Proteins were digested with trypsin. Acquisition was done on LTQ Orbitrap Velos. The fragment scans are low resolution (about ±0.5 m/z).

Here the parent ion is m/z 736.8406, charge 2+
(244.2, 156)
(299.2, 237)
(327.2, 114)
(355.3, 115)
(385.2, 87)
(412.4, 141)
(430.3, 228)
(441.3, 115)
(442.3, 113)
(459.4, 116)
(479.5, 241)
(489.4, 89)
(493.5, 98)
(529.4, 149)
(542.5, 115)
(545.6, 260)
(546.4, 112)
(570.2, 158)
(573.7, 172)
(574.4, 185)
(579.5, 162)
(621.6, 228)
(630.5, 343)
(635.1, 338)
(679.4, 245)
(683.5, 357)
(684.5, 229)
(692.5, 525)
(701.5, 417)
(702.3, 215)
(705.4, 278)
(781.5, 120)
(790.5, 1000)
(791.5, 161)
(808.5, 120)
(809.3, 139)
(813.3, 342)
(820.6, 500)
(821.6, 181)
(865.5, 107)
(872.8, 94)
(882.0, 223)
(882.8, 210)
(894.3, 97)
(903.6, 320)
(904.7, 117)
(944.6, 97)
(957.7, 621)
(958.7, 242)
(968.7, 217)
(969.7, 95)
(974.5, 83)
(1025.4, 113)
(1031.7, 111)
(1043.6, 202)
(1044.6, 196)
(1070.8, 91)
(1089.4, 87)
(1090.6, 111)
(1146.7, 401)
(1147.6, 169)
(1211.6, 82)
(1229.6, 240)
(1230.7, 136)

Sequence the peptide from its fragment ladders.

The precursor at m/z 736.8406 with charge 2+ has a neutral mass of 1471.667 Da.

The y series goes from the C-terminus, and its starting value is water plus a proton (19.018):
y2 244.2: +225.2 = a gap (could be K/Q + P, in either order)
y3 430.3: +186.1 = E(+57.02)
y5 630.5: +200.2 = a gap (could be A + E, or L/I + S, or T + V, in either order)
y6 790.5: +160.0 = C(+57.02)
y7 903.6: +113.1 = L/I
y8 1031.7: +128.1 = K/Q
y9 1146.7: +115.0 = D
Beyond the last y ion, up to the whole peptide (MH+): 326.0 = possibly Y + Y

Start at 1.007 (a proton) and follow the b series from the N-terminus:
b2 327.2: +326.2 = possibly Y + Y
b3 442.3: +115.1 = D
b5 683.5: +241.2 = a gap (could be K/Q + L/I, in either order)
b(n) 1043.6: +360.1 = an unassigned stretch
b(n) 1229.6: +186.0 = E(+57.02)
Last b ion to MH+ minus water: 225.1 = a gap (could be K/Q + P, in either order)

The steps fix (326.2 Da)D(K/Q)LC[Carbamidomethyl](200.2 Da)E[Carbamidomethyl](225.2 Da), where a mass stands for residues that they leave open. L stands for leucine or isoleucine, which have the same mass.

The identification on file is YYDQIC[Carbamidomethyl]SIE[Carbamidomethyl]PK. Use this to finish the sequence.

- YY: calculated 326.127, observed 326.2
- SI: calculated 200.116, observed 200.2
- PK: calculated 225.148, observed 225.2
The peptide's calculated mass is 1471.665 Da.

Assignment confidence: 90%
Fragment assignments:
| m/z | ion |
|---|---|
| 244.2 | y2+ |
| 299.2 | a2+ |
| 327.2 | b2+ |
| 430.3 | y3+ |
| 442.3 | b3+ |
| 630.5 | y5+ |
| 683.5 | b5+ |
| 790.5 | y6+ |
| 791.5 | y6+ iso1 |
| 903.6 | y7+ |
| 904.7 | y7+ iso1 |
| 1031.7 | y8+ |
| 1043.6 | b8+ |
| 1146.7 | y9+ |
| 1147.6 | y9+ iso1 |
| 1211.6 | b9-H2O+ |
| 1229.6 | b9+ |
| 1230.7 | b9+ iso1 |